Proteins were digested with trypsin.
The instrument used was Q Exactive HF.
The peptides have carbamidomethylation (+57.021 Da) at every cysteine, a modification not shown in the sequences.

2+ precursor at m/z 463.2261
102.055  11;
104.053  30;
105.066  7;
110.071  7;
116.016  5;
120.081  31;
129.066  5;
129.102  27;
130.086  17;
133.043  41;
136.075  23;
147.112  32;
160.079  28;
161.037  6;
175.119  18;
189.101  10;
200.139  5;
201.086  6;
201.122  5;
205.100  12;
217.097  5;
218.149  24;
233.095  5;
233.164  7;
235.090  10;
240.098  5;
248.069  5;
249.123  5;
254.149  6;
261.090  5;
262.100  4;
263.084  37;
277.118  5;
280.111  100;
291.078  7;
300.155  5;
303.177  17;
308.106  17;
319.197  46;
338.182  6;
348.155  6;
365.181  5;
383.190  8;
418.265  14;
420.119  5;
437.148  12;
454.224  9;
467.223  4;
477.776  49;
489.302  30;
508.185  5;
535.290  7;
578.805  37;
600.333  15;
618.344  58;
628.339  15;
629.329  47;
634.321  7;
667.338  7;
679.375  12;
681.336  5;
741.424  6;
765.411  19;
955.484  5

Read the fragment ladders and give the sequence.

In neutral form, the 2+ precursor at m/z 463.2261 has a mass of 924.438 Da.

y fragments, read from the C-terminus, starting with one water and one proton (19.018):
y1 147.112: +128.094 = K
y2 218.149: +71.037 = A
y3 319.197: +101.048 = T
y4 418.265: +99.068 = V
y5 489.302: +71.037 = A
y6 618.344: +129.042 = E
y7 765.411: +147.067 = F
From the final y ion to the full peptide (MH+): 160.03 = C(+57.02)

b series, N-terminal residue first, counted from a proton (1.007):
b2 308.106: +307.099 = possibly C(+57.02) + F
b3 437.148: +129.042 = E
b4 508.185: +71.037 = A

matched_peptide = CFEAVTAK; calculated_mass = 924.438 Da.

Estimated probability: 99%
Fragment ions:
ion	m/z
y1	147.112
y2	218.149
y3	319.197
y4	418.265
y5	489.302
y6	618.344
y7	765.411
b2	308.106
b3	437.148
b4	508.185
y1-H2O	129.102
y1-NH3	130.086
y2-H2O	200.139
y2-NH3	201.122
y6-H2O	600.333
a1	133.043
a2	280.111
p-H2O^2	454.224
EA internal	201.086
FE-CO internal	249.123
FE internal	277.118
EAV internal	300.155
FEA internal	348.155
imm. E	102.055
imm. F	120.081